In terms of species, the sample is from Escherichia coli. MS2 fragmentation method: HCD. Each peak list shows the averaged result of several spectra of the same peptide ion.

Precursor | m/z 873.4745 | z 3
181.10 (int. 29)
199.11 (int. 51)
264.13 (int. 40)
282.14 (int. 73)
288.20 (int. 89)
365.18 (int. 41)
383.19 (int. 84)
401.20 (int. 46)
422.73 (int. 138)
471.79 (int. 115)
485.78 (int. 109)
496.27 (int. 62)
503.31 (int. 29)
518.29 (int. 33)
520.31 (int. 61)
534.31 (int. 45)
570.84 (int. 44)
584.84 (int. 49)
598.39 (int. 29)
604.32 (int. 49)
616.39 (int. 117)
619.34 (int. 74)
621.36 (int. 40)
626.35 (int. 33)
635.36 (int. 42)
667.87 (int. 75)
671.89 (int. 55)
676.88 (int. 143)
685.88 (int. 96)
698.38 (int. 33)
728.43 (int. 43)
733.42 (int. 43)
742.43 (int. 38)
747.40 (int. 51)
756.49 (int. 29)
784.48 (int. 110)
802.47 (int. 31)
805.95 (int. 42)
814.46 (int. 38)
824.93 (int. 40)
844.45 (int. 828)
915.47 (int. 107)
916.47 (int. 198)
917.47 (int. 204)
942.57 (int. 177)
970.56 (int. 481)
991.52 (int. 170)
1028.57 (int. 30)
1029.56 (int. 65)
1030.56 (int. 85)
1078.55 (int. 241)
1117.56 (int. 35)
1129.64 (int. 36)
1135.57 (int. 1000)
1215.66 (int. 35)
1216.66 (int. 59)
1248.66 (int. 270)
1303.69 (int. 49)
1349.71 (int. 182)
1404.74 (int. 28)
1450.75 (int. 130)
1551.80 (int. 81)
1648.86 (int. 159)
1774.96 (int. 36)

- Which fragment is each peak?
  288.20: y2; 518.29: y4; 619.34: y5; 747.40: y6; 844.45: y7; 422.73: y7(2+); 991.52: y8; 1078.55: y9; 1135.57: y10; 1248.66: y11; 1349.71: y12; 1450.75: y13; 1551.80: y14; 1648.86: y15; 824.93: y15(2+); 503.31: b4; 616.39: b5; 784.48: b7; 970.56: b8; 485.78: b8(2+); 534.31: b9(2+); 584.84: b10(2+); 635.36: b11(2+); 685.88: b12(2+); 742.43: b13(2+); 814.46: b15(2+); 1774.96: b16; 1117.56: y10-18; 598.39: b5-18; 626.35: b11-18(2+); 676.88: b12-18(2+); 733.42: b13-18(2+); 756.49: a7; 942.57: a8; 181.10: int(PT-18); 199.11: int(PT); 401.20: int(PTTT)

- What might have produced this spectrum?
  {"ARFKLPAWPTTTIGSFPQTTEIR": "confident"}